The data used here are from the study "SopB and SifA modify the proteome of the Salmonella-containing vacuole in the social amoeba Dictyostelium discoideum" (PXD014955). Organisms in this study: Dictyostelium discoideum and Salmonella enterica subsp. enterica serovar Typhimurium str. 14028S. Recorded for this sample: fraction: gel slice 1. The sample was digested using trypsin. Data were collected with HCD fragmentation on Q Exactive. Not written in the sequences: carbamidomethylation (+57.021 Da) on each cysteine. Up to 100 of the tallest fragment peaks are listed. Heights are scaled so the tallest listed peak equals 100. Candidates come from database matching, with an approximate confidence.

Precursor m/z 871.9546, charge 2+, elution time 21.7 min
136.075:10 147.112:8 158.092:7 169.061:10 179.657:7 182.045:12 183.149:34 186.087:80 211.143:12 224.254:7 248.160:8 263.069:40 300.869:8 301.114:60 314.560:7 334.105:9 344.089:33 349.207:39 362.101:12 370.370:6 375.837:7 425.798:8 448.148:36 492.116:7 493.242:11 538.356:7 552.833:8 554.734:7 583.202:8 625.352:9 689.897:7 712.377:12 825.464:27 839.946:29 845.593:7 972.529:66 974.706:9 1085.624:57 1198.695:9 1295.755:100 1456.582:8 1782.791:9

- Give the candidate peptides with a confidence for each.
  NADM[+15.9949]PIIFLSYITTK
Confidence: 99%

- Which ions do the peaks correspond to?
  136.075 = imm(Y); 147.112 = y1; 158.092 = a2; 169.061 = b2-NH3; 183.149 = int. PI-CO; 186.087 = b2; 211.143 = int. PI; 248.160 = y2; 263.069 = int. DM[+15.9949]; 301.114 = b3; 334.105 = int. ADM[+15.9949]; 349.207 = y3; 448.148 = b4; 625.352 = y5; 712.377 = y6; 825.464 = y7; 972.529 = y8; 1085.624 = y9; 1198.695 = y10; 1295.755 = y11

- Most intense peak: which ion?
  The annotation at m/z 1295.755 is y11, which stands for the last 11 residues (PIIFLSYITTK), charge 1+.

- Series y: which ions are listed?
  y1, y2, y3, y5, y6, y7, y8, y9, y10 and y11.

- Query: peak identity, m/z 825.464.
  Identity of m/z 825.464: y7 - the last 7 residues (LSYITTK), charge 1+.

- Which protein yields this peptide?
  Transmembrane protein (DDB_G0275039, Q86I62, Dictyostelium discoideum), residues 626 to 640.